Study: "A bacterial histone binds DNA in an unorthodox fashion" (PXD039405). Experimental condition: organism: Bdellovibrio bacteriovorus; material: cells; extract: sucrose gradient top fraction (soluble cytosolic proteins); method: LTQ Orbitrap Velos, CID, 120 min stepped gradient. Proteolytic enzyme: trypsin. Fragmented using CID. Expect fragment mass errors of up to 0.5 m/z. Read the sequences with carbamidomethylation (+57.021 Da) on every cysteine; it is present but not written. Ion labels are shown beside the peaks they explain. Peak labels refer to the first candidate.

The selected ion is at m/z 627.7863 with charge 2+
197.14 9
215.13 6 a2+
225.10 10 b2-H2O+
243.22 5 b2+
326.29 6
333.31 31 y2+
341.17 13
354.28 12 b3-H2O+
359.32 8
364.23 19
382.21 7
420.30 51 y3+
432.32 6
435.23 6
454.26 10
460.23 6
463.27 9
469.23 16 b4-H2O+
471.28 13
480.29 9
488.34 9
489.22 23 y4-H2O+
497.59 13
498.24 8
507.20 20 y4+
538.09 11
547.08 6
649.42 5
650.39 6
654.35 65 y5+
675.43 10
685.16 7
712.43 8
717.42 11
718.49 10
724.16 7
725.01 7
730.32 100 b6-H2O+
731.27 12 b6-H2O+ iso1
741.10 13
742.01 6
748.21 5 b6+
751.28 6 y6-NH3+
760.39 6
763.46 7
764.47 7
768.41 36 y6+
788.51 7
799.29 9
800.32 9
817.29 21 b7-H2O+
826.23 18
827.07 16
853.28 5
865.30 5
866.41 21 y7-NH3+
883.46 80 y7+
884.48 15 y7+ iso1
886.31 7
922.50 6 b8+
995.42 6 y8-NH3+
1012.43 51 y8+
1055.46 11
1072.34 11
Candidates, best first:
1. ELEDNFSSWK (99%)
Calculated mass: 1253.5564 Da; Precursor mass error: +1.3 ppm; Precursor neutral mass: 1253.558 Da; Stretches of unproven order: E1-L2, W9-K10